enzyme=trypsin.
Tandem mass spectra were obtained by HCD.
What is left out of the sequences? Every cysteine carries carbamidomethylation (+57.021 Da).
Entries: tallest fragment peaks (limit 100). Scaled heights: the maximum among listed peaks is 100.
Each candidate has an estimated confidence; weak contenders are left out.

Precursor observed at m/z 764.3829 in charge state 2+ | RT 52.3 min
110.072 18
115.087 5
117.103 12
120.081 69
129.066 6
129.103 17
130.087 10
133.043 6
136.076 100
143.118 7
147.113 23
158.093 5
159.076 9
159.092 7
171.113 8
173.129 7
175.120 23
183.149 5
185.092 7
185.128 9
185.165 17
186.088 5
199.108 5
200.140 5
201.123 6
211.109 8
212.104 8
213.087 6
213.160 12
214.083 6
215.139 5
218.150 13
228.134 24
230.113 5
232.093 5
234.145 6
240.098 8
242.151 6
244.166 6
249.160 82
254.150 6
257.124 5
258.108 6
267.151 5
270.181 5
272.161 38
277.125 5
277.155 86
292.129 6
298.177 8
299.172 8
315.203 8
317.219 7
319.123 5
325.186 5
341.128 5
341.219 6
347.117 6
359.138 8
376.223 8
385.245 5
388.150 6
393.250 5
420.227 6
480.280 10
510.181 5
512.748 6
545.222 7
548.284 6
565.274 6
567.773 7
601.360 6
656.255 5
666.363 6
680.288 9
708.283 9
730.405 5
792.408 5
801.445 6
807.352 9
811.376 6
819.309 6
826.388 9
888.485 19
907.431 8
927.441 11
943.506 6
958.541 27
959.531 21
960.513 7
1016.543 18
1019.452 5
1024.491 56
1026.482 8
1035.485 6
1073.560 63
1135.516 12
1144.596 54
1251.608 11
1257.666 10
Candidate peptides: {"YLVQPTCWYVAK": 0.90}
Error: -5.2 ppm
Bond coverage: 10 of 11
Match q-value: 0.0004
Order taken from the database: Y1-L2
Identified fragments: y1-H2O = 129.103, y1-NH3 = 130.087, immonium C(cam) = 133.043, immonium Y = 136.076, y1 = 147.113, immonium W = 159.092, y2-H2O = 200.140, y2-NH3 = 201.123, y2 = 218.150, a2 = 249.160, b2 = 277.155, y3 = 317.219, internal VQP = 325.186, internal PTC-H2O = 341.128, internal LVQ = 341.219, internal PTC = 359.138, b3 = 376.223, y4 = 480.280, internal CWY = 510.181, y8^2 = 512.748, internal PTCW = 545.222, y9-H2O^2 = 567.773, y5 = 666.363, internal PTCWY = 708.283, internal PTCWYV = 807.352, y6 = 826.388, y7 = 927.441, y8 = 1024.491, y9-NH3 = 1135.516, y10 = 1251.608
Likely also present: TGLLAGGASAEIELAR/2 at m/z 764.92, with b2 = 159.076, y1 = 175.120, b3 = 272.161, b4 = 385.245, y6 = 730.405, y7 = 801.445, y8 = 888.485, y10 = 1016.543, y11 = 1073.560, y12 = 1144.596